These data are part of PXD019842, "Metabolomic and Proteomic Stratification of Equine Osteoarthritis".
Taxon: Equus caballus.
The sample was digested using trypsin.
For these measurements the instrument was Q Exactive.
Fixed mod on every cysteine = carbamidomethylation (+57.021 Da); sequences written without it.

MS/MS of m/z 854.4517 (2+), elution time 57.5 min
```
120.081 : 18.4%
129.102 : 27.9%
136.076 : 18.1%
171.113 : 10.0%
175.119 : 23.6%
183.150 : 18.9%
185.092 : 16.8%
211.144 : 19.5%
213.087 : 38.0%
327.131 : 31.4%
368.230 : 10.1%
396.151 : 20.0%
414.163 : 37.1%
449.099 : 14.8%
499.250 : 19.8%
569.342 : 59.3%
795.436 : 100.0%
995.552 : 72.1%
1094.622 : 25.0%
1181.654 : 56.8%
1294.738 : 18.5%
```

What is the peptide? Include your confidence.
PDNSLSVSIPEPSPLR
Estimated probability: 99%
Other contenders: none found

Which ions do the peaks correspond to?
y1 = 175.119, IP-28 internal = 183.150, a2 = 185.092, IP internal = 211.144, b2 = 213.087, b3 = 327.131, y3-17 = 368.230, b4-18 = 396.151, b4 = 414.163, y5 = 569.342, y7 = 795.436, y9 = 995.552, y10 = 1094.622, y11 = 1181.654, y12 = 1294.738